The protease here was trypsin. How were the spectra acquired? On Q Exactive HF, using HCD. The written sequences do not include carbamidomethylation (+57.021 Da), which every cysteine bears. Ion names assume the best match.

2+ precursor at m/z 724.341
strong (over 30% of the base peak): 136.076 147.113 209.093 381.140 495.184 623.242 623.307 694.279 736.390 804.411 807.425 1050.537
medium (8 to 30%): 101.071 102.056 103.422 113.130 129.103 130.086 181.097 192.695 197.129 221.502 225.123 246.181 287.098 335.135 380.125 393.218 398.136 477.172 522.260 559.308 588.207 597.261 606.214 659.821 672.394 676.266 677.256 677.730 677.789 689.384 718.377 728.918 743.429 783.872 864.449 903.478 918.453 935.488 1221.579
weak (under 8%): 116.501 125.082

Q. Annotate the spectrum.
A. 147.113 = y1 +K; 246.181 = y2 +V; 393.218 = y3 +M(+15.99); 522.260 = y4 +E; 623.307 = y5 +T; 736.390 = y6 +L; 807.425 = y7 +A; 935.488 = y8 +Q; 1221.579 = y11 +GDN; 659.821 = y12 2+ +P; 129.103 = y1-H2O; 130.086 = y1-NH3; 559.308 = y5-CH4SO; 672.394 = y6-CH4SO; 718.377 = y6-H2O; 743.429 = y7-CH4SO; 918.453 = y8-NH3; 209.093 = b2-H2O; 381.140 = b4-H2O; 495.184 = b5-H2O; 623.242 = b6-H2O; 694.279 = b7-H2O; 102.056 = a1; 287.098 = int. GDN; 101.071 = Q immonium

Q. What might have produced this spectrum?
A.
1. EPGDNQALTEM(+15.99)VK, probability 0.99